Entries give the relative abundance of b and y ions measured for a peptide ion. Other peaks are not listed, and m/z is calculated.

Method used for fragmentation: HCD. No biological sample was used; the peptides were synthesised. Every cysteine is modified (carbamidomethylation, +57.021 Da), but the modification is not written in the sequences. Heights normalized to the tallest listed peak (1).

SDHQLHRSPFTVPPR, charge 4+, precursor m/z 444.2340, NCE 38
175.1190 = 0.78 [y1]
185.1159 = 0.12 [y3++]
203.0663 = 0.03 [b2]
272.1717 = 0.32 [y2]
321.1581 = 0.04 [b8+++]
340.1252 = 0.14 [b3]
369.2245 = 1.00 [y3]
437.7176 = 0.10 [b7++]
468.1837 = 0.15 [b4]
468.2929 = 0.10 [y4]
481.2336 = 0.21 [b8++]
528.8011 = 0.02 [y9++]
529.7599 = 0.07 [b9++]
569.3406 = 0.07 [y5]
581.2678 = 0.07 [b5]
597.3306 = 0.05 [y10++]
603.2941 = 0.13 [b10++]
718.3267 = 0.02 [b6]
874.4278 = 0.03 [b7]
961.4598 = 0.03 [b8]

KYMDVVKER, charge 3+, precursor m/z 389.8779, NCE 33
175.1190 = 0.45 [y1]
216.6319 = 0.03 [y3++]
266.1661 = 0.06 [y4++]
292.1656 = 0.02 [b2]
304.1616 = 0.28 [y2]
315.7003 = 0.08 [y5++]
373.2138 = 0.08 [y6++]
423.2061 = 0.05 [b3]
432.2565 = 1.00 [y3]
438.7340 = 0.16 [y7++]
520.2657 = 0.10 [y8++]
531.3250 = 0.61 [y4]
538.2330 = 0.16 [b4]
630.3933 = 0.24 [y5]
637.3014 = 0.07 [b5]
745.4203 = 0.58 [y6]
876.4608 = 0.17 [y7]

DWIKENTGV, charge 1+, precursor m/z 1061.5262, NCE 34
276.1554 = 0.02 [y3]
302.1135 = 1.00 [b2]
390.1983 = 0.02 [y4]
415.1976 = 0.17 [b3]
543.2925 = 0.02 [b4]
647.3359 = 0.27 [y6]
672.3351 = 0.22 [b5]
760.4199 = 0.06 [y7]
786.3781 = 0.06 [b6]
887.4258 = 0.03 [b7]
946.4993 = 0.01 [y8]

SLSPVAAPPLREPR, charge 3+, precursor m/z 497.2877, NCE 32
175.1190 = 0.06 [y1]
201.1234 = 0.50 [b2]
272.1717 = 1.00 [y2]
288.1554 = 0.13 [b3]
432.7561 = 0.23 [y7++]
468.2747 = 0.22 [y8++]
503.7932 = 0.95 [y9++]
553.3275 = 0.44 [y10++]
601.8538 = 0.52 [y11++]
645.3699 = 0.40 [y12++]
864.5050 = 0.03 [y7]

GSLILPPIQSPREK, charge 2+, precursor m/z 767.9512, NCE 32
147.1128 = 0.02 [y1]
258.1448 = 0.26 [b3]
371.2289 = 0.25 [b4]
477.7720 = 0.06 [y8++]
484.3130 = 0.03 [b5]
526.2984 = 0.50 [y9++]
529.3093 = 0.02 [y4]
582.8404 = 0.03 [y10++]
616.3413 = 0.03 [y5]
744.3999 = 0.03 [y6]
857.4839 = 0.02 [y7]
954.5367 = 0.12 [y8]
1051.5895 = 1.00 [y9]
1164.6736 = 0.14 [y10]
1277.7576 = 0.02 [y11]

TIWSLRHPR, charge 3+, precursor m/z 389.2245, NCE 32
175.1190 = 0.10 [y1]
215.1390 = 0.04 [b2]
272.1717 = 0.11 [y2]
339.7115 = 0.02 [y5++]
383.2275 = 0.12 [y6++]
409.2306 = 0.08 [y3]
476.2672 = 1.00 [y7++]
532.8093 = 0.11 [y8++]
765.4478 = 0.01 [y6]

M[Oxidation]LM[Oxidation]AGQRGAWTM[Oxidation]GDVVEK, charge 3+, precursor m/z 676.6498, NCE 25
147.1128 = 0.08 [y1]
261.1267 = 0.30 [b2]
276.1554 = 0.09 [y2]
375.2238 = 0.06 [y3]
408.1621 = 0.19 [b3]
439.2046 = 0.02 [b8++]
447.7155 = 0.11 [y8++]
474.2922 = 0.07 [y4]
474.7231 = 0.08 [b9++]
479.1992 = 0.02 [b4]
540.7551 = 0.05 [y9++]
567.7628 = 0.05 [b10++]
618.2866 = 0.06 [b11++]
646.3406 = 0.13 [y6]
682.8350 = 0.06 [y12++]
691.8043 = 0.02 [b12++]
746.8643 = 0.09 [y13++]
775.3750 = 0.37 [y14++]
777.8286 = 0.05 [b14++]
793.3760 = 0.12 [y7]
810.8936 = 0.64 [y15++]
877.4019 = 0.02 [b8]
884.4113 = 1.00 [y16++]
894.4237 = 0.20 [y8]
940.9533 = 0.11 [y17++]
948.4390 = 0.09 [b9]
1080.5031 = 0.08 [y9]
1134.5183 = 0.02 [b10]

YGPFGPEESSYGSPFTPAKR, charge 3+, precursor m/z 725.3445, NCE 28
175.1190 = 0.14 [y1]
221.0921 = 0.12 [b2]
236.1555 = 0.02 [y4++]
318.1448 = 0.08 [b3]
408.7400 = 0.46 [y7++]
452.2560 = 0.07 [y8++]
465.2133 = 0.08 [b4]
471.3038 = 0.27 [y4]
480.7667 = 0.04 [y9++]
522.2347 = 0.17 [b5]
572.3515 = 0.17 [y5]
605.8144 = 0.02 [y11++]
649.3304 = 0.05 [y12++]
713.8517 = 0.07 [y13++]
719.4199 = 0.10 [y6]
778.3730 = 0.02 [y14++]
816.4727 = 0.54 [y7]
826.8994 = 0.75 [y15++]
855.4101 = 1.00 [y16++]
903.5047 = 0.08 [y8]
928.9443 = 0.33 [y17++]
960.5261 = 0.23 [y9]
977.4707 = 0.26 [y18++]
1005.9814 = 0.23 [y19++]
1051.4368 = 0.04 [b10]
1123.5895 = 0.04 [y10]

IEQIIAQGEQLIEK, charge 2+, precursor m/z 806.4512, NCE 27
147.1128 = 0.04 [y1]
243.1339 = 0.18 [b2]
276.1554 = 0.13 [y2]
371.1925 = 0.88 [b3]
389.2395 = 0.09 [y3]
484.2766 = 0.52 [b4]
502.3235 = 0.06 [y4]
508.2746 = 0.01 [y9++]
564.8166 = 0.01 [y10++]
597.3607 = 0.17 [b5]
630.3821 = 0.06 [y5]
668.3978 = 0.09 [b6]
685.3879 = 0.08 [y12++]
759.4247 = 0.05 [y6]
796.4564 = 0.05 [b7]
816.4462 = 0.44 [y7]
853.4778 = 0.04 [b8]
944.5048 = 0.30 [y8]
982.5204 = 0.04 [b9]
1015.5419 = 1.00 [y9]
1110.5790 = 0.03 [b10]
1128.6259 = 0.71 [y10]
1223.6631 = 0.05 [b11]
1241.7100 = 0.23 [y11]
1336.7471 = 0.02 [b12]
1369.7686 = 0.07 [y12]

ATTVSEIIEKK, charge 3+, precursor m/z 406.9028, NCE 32
138.1075 = 0.02 [y2++]
147.1128 = 0.37 [y1]
173.0921 = 0.43 [b2]
259.1708 = 0.07 [y4++]
275.2078 = 0.77 [y2]
315.7129 = 0.06 [y5++]
380.2342 = 0.02 [y6++]
404.2504 = 0.49 [y3]
423.7502 = 0.24 [y7++]
473.2844 = 0.12 [y8++]
517.3344 = 0.66 [y4]
523.8082 = 0.07 [y9++]
574.3321 = 0.02 [y10++]
630.4185 = 0.35 [y5]
759.4611 = 0.16 [y6]
846.4931 = 1.00 [y7]
945.5615 = 0.12 [y8]

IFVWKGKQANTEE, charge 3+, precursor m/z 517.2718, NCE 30
148.0604 = 0.85 [y1]
261.1598 = 1.00 [b2]
277.1030 = 0.06 [y2]
360.2282 = 0.15 [b3]
378.1507 = 0.06 [y3]
492.1936 = 0.03 [y4]
546.3075 = 0.04 [b4]
595.7936 = 0.36 [y10++]
645.3279 = 0.83 [y11++]
701.8775 = 0.09 [b12++]
718.8621 = 0.85 [y12++]
819.3843 = 0.03 [y7]
876.4058 = 0.29 [y8]
1004.5007 = 0.18 [y9]
1190.5801 = 0.05 [y10]

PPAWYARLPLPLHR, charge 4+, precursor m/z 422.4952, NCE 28
156.5926 = 0.02 [y2++]
175.1190 = 0.12 [y1]
261.6610 = 0.30 [y4++]
312.1779 = 0.30 [y2]
421.7190 = 0.34 [b7++]
425.2619 = 0.28 [y3]
452.2292 = 0.02 [b4]
478.2610 = 1.00 [b8++]
522.3147 = 0.74 [y4]
526.7874 = 0.15 [b9++]
530.6403 = 0.13 [y13+++]
536.8405 = 0.04 [y9++]
583.3295 = 0.65 [b10++]
618.3722 = 0.14 [y10++]
635.3987 = 0.01 [y5]
711.4119 = 0.24 [y11++]
732.4515 = 0.02 [y6]
746.9304 = 0.19 [y12++]